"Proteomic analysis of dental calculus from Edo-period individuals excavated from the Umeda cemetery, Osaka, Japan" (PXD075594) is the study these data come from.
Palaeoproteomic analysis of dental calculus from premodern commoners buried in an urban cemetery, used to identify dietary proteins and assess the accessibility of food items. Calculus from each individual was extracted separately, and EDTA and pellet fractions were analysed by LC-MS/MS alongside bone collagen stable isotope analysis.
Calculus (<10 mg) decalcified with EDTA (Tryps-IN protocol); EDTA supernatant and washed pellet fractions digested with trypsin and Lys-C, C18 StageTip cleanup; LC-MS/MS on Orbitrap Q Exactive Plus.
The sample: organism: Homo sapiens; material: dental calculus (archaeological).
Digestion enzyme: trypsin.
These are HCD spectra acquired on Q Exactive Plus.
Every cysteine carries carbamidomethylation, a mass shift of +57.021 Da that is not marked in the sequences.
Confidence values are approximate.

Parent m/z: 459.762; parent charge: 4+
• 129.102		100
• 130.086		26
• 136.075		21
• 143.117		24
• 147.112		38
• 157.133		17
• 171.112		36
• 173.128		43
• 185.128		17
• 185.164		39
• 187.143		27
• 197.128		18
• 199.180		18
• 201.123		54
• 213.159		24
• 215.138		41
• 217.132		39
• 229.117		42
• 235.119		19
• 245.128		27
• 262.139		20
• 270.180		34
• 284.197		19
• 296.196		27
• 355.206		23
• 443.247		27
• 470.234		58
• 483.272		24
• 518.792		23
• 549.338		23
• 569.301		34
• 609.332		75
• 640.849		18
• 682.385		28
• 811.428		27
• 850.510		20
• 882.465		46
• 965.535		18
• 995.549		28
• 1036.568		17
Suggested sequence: LTVEIPFADLKPHLDK 99%
Calculated monoisotopic mass: 1835.0193 Da
Matched intensity: 41%
Bonds covered: 9 of 15
Assigned peaks: y1 +K 147.112; y2 +D 262.139; y5 +PHL 609.332; y7 +LK 850.510; y8 +D 965.535; y8^2+ 483.272; y9 +A 1036.568; y9^2+ 518.792; y11^2+ +PF 640.849; b2 +LT 215.138; b4 +VE 443.247; y1-18 129.102; y1-17 130.086; b2-18 197.128; b3-18 296.196; a2 187.143